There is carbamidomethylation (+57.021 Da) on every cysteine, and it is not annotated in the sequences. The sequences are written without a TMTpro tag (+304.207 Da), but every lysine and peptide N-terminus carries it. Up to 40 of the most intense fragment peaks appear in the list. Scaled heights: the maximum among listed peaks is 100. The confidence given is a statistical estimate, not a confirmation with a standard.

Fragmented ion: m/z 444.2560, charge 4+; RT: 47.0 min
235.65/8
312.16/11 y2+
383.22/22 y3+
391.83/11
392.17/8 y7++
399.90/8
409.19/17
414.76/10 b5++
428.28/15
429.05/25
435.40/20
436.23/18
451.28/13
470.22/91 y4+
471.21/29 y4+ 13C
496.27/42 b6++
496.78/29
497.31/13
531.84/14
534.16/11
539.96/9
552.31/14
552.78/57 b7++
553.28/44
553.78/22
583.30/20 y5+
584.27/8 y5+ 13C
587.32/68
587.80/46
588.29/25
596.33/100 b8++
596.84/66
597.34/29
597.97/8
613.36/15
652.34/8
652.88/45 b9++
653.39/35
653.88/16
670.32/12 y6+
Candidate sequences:
- NRPGVYISLSAHR: firm
Mods: only the fixed ones; Precursor error: -1.2 ppm; Cleavages seen: 7 of 12; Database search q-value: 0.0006; Stretches of unproven order: N1-V5, H12-R13

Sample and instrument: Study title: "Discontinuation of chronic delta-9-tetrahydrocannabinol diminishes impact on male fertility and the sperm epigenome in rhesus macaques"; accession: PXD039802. The sample was taken from Macaca mulatta. Sample conditions: run type: fraction series; material: seminal fluid; mixed conditions: pre-THC, moderate THC, heavy THC and post-discontinuation samples plus pooled reference. The digesting enzyme was trypsin. Tandem mass spectra were obtained on Orbitrap Fusion. Low-resolution MS/MS; allow 0.5 m/z on fragment masses.